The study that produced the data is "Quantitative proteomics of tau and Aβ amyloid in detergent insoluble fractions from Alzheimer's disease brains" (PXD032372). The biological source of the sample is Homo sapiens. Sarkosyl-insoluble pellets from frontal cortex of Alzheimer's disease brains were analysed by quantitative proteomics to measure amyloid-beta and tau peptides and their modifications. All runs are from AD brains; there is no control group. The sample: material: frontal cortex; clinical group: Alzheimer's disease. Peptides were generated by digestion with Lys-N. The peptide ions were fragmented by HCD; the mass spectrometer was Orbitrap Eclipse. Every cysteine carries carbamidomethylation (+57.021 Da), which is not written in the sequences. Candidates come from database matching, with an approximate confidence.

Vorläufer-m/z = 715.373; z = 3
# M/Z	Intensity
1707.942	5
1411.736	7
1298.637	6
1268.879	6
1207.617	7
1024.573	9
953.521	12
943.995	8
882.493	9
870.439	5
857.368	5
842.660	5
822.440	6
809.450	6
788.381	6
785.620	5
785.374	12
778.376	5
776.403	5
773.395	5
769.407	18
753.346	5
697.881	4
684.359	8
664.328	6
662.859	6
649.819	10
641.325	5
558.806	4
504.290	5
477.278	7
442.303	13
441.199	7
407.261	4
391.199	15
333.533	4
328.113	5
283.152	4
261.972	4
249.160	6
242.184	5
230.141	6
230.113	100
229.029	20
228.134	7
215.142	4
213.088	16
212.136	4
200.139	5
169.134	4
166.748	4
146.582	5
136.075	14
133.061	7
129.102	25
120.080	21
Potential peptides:
* KLTVPDDIAANCIYLNIPN - very high
Modified residues: only the fixed ones
Molecular formula: C95H154N24O30S
Cleavages seen: 10 of 18
Species: Homo sapiens
Peaks accounted for: 230.113 -> y(2); 769.407 -> b(7); 213.088 -> y(2)-NH3; 391.199 -> int(YLN); 136.075 -> imm(Y); 442.303 -> b(4); 953.521 -> b(9); 649.819 -> b(12)^2; 882.493 -> b(8); 1024.573 -> b(10); 441.199 -> int(PDDI); 133.061 -> y(1); 228.134 -> int(LN); 477.278 -> b(9)^2; 1411.736 -> b(13); 1298.637 -> b(12); 328.113 -> int(PDD); 200.139 -> int(LN-CO); 242.184 -> b(2)